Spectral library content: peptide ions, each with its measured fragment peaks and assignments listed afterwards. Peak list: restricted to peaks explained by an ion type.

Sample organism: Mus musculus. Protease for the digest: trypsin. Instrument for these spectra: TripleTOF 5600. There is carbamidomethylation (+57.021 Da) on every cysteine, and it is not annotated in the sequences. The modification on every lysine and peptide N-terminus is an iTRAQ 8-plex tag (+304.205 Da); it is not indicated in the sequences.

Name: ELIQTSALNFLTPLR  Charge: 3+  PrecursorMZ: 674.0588
158.092 6 y1-NH3
175.117 19 y1
183.149 9 internal-PL-CO
211.144 6 internal-PL
228.132 7 internal-LN
234.122 8 internal-NF-CO
262.119 6 internal-NF
271.178 5 y2-NH3
288.201 4 y2
305.209 5 cleaved tag
368.232 23 y3-NH3
375.202 9 internal-LNF
385.256 22 y3
434.255 66 b1
469.275 4 y4-NH3
486.305 32 y4
519.341 16 a2
547.338 100 b2
599.388 34 y5
632.425 13 a3
660.421 62 b3
746.460 26 y6
788.478 23 b4
843.487 6 y7-NH3
860.494 51 y7
871.509 5 b5-H2O
889.522 6 b5
958.542 13 b6-H2O
973.570 13 y8
976.567 8 b6
1029.594 12 b7-H2O
1044.617 7 y9
1047.592 12 b7
1131.643 11 y10
1232.696 10 y11
1274.710 5 b9
Estimated probability: 99%